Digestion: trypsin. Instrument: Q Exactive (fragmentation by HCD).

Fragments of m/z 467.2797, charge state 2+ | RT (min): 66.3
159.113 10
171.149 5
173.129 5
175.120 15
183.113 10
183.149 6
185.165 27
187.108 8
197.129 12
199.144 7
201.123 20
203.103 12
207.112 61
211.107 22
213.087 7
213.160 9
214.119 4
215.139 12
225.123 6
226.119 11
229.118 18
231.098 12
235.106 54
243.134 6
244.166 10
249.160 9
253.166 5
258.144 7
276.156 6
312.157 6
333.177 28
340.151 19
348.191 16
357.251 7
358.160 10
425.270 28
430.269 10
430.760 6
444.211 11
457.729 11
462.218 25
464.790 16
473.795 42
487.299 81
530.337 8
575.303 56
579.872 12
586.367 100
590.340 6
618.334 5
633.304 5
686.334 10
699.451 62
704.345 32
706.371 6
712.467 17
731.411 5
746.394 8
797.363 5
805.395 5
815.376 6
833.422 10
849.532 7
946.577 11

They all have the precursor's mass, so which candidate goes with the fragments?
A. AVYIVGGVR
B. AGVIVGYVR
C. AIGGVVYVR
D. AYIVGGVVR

Final answer: D, AYIVGGVVR. For the b and y ions, the match counts are 2 for A, 1 for B, 1 for C and 6 for D.

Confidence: 99%
Marked peaks: 175.120 is y(1) | 207.112 is a(2) | 214.119 is VGG internal | 235.106 is b(2) | 348.191 is b(3) | 487.299 is y(5) | 586.367 is y(6) | 699.451 is y(7)
Likely interfering peptide: GSVVLPHGLGKPIK [z=3] - 357.251 is y(3) | 712.467 is y(7) | 849.532 is y(8) | 946.577 is y(9)